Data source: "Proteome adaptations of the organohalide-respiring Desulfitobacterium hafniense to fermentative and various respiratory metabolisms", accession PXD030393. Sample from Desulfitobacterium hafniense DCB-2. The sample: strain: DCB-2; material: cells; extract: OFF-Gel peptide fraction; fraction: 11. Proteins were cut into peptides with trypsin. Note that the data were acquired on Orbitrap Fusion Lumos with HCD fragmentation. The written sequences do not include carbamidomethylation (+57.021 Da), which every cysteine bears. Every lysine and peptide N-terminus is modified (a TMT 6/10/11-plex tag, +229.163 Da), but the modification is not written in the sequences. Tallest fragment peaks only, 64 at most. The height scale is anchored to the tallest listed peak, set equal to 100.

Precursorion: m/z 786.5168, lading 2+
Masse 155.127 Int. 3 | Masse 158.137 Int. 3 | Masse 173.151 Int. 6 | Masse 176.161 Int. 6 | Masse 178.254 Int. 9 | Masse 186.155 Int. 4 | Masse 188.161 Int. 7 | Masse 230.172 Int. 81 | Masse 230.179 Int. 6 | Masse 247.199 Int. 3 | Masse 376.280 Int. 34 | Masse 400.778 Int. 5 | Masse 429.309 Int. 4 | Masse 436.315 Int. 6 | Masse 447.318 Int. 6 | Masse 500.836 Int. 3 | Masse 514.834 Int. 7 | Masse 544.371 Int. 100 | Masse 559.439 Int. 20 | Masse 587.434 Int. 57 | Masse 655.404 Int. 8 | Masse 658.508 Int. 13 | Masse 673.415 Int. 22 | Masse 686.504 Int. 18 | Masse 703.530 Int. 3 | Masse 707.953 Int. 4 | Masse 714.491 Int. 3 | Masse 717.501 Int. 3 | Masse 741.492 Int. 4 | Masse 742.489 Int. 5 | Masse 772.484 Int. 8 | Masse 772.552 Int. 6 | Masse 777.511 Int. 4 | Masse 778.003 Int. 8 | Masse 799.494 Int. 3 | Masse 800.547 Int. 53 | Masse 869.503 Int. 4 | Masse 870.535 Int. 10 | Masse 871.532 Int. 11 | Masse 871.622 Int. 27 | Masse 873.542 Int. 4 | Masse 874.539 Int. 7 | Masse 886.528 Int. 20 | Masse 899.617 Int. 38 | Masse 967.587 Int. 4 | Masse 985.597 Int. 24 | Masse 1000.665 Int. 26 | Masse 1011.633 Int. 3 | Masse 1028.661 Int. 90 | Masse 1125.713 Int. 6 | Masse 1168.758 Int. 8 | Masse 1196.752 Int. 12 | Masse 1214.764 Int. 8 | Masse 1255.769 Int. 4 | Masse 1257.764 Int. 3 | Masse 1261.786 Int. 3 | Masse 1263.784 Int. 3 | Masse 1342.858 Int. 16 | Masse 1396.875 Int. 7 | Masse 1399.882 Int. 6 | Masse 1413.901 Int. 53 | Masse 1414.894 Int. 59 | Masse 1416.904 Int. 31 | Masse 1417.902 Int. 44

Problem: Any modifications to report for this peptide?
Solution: No modification to report.

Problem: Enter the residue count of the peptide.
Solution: 8 amino acid residues.

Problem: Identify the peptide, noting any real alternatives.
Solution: KVNVEPAK, high

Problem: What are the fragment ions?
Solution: 230.172 tag ion, 376.280 y1, 429.309 y2-18, 447.318 y2, 514.834 b5(2+), 544.371 y3, 559.439 a1, 587.434 b1, 655.404 y4-18, 658.508 a2, 673.415 y4, 686.504 b2, 772.484 y5, 772.552 a3, 777.511 parent-18(2+), 778.003 parent-17(2+), 800.547 b3, 869.503 y6-17, 871.622 a4, 886.528 y6, 899.617 b4, 967.587 y7-18, 985.597 y7, 1000.665 a5, 1011.633 b5-17, 1028.661 b5, 1125.713 b6, 1168.758 a7, 1196.752 b7

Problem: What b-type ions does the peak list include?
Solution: b1, b2, b3, b4, b5, b6 and b7.

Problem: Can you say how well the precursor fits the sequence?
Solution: The expected m/z is 786.5080, making the error +11.1 ppm.